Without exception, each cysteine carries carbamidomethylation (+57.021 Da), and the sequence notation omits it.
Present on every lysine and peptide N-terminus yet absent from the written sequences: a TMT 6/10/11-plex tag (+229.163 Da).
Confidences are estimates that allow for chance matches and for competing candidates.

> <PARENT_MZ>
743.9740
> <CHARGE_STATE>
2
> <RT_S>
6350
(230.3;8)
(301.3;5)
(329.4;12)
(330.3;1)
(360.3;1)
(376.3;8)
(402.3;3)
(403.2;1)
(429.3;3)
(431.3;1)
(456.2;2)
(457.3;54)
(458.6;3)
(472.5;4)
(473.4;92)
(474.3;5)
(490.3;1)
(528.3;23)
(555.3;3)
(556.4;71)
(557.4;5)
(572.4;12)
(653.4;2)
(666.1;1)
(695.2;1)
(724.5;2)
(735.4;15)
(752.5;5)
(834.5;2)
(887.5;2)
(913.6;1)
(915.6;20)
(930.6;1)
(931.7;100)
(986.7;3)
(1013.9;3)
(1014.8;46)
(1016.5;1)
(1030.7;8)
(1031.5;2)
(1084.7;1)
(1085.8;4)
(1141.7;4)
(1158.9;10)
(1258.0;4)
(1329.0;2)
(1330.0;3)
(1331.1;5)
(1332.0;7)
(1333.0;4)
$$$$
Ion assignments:
376.3  y1 +K
473.4  y2 +P
572.4  y3 +V
931.7  y6 +PVY
1030.7  y7 +V
1158.9  y8 +Q
329.4  b1 +V
457.3  b2 +Q
556.4  b3 +V
752.5  b5 +PV
915.6  b6 +Y
1014.8  b7 +V
1141.7  y8-NH3
301.3  a1
429.3  a2
528.3  a3
986.7  a7
474.3  y2 iso1
557.4  b3 iso1
1031.5  y7 iso1
Best match: VQVPVYVPK
ID confidence: 99%
PTMs: only the fixed ones; Molecular formula: C66[13C]8H121N13[15N]2O16; Calculated mass: 1485.9325 Da; Precursor neutral mass: 1485.933 Da

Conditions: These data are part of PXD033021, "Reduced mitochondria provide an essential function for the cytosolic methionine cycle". Origin (species): Paratrimastix pyriformis. Conditions of this sample: material: cells; tmt channels: differential centrifugation subcellular fractions (LOPIT). Cleavage enzyme: trypsin. The measurements used Orbitrap Fusion as the mass spectrometer and CID for fragmentation. Fragment masses are of low resolution, good to about 0.5 m/z.